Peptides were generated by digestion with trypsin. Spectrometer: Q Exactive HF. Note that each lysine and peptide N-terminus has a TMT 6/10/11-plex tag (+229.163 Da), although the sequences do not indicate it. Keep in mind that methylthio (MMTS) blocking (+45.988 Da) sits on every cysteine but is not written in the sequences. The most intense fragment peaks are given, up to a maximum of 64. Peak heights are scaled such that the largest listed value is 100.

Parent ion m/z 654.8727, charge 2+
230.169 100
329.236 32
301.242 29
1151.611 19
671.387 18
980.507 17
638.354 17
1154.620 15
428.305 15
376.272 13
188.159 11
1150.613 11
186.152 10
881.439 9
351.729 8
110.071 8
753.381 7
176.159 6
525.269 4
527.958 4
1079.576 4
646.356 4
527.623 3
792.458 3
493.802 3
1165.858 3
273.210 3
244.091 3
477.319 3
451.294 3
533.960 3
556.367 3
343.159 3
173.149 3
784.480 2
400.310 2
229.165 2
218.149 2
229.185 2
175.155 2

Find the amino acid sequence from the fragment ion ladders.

With m/z 654.8727 and charge 2+, the precursor has a neutral mass of 1307.731 Da.

y series read C-terminus first; origin at water plus a proton (19.018):
y1 376.272: +357.254 = K(+229.16)
y2 525.269: +148.997 = C(+45.99)
y3 638.354: +113.085 = L/I
y4 753.381: +115.027 = D
y5 881.439: +128.058 = Q
y6 980.507: +99.068 = V
Subtracting the last y ion from MH+: 328.23 = V with the terminal +229.16

b ions read from the N-terminal end; the starting point is a proton (1.007):
b1 329.236: +328.229 = V with the terminal +229.16
b2 428.305: +99.069 = V
b3 556.367: +128.062 = Q
b4 671.387: +115.020 = D
b5 784.480: +113.093 = L/I
From the final b ion to the whole peptide (MH+ minus water): 506.25 = perhaps C(+45.99) + K(+229.16) (order unknown)

VVQDLCK is the matched peptide, and its calculated mass is 1307.735 Da. Caveat: nothing in these steps tells L from I.

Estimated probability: 0.98
Peaks accounted for: [(230.169, "intact tag"), (244.091, "internal QD"), (301.242, "a1"), (329.236, "b1"), (343.159, "internal VQD"), (376.272, "y1"), (400.310, "a2"), (428.305, "b2"), (525.269, "y2"), (556.367, "b3"), (638.354, "y3"), (646.356, "prec-NH3++"), (671.387, "b4"), (753.381, "y4"), (784.480, "b5"), (881.439, "y5"), (980.507, "y6")]